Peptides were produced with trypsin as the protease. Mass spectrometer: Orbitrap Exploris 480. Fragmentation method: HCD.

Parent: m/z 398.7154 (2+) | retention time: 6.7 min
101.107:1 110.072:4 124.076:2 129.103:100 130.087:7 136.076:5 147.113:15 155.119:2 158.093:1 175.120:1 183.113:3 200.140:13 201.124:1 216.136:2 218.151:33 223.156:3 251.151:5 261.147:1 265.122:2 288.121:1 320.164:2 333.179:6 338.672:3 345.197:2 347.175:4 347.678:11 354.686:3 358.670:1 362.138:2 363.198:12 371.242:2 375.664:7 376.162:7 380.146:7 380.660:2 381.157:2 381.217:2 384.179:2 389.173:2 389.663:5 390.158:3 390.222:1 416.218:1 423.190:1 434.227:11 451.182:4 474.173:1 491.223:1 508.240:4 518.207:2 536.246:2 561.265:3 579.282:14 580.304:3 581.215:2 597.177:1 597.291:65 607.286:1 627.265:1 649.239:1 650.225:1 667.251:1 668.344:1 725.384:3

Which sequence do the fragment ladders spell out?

In neutral form, the 2+ precursor at m/z 398.7154 has a mass of 795.416 Da.

Here is the y series, read from the C-terminus and starting from water plus a proton (19.018):
y1 147.113: +128.095 = K
y2 218.151: +71.038 = A
y3 333.179: +115.028 = D
y4 434.227: +101.048 = T
y5 597.291: +163.064 = Y
y6 725.384: +128.093 = K
Final y -> MH+: 71.04 = A

b series (read from the N-terminus; start 1.007, a proton):
b2 200.140: +199.133 = a gap, perhaps A + K
b ion 579.282: +379.142 = a gap (residues unknown)
Spacing between the final b ion and MH+ minus water: 199.13 = a gap, perhaps A + K

The peptide comes out as AKYTDAK, calculated mass 795.413 Da.

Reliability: 99%
Explained peaks:
  147.113 y1
  218.151 y2
  333.179 y3
  434.227 y4
  597.291 y5
  725.384 y6
  200.140 b2
  579.282 b5
  129.103 y1-H2O
  130.087 y1-NH3
  201.124 y2-NH3
  416.218 y4-H2O
  354.686 y6-NH3 2+
  183.113 b2-NH3
  345.197 b3-H2O
  561.265 b5-H2O
  265.122 int(YT)
  288.121 int(TDA)
  362.138 int(YTD-H2O)
  380.146 int(YTD)
  451.182 int(YTDA)
  508.240 int(KYTD)
  101.107 Imm-K
  136.076 Imm-Y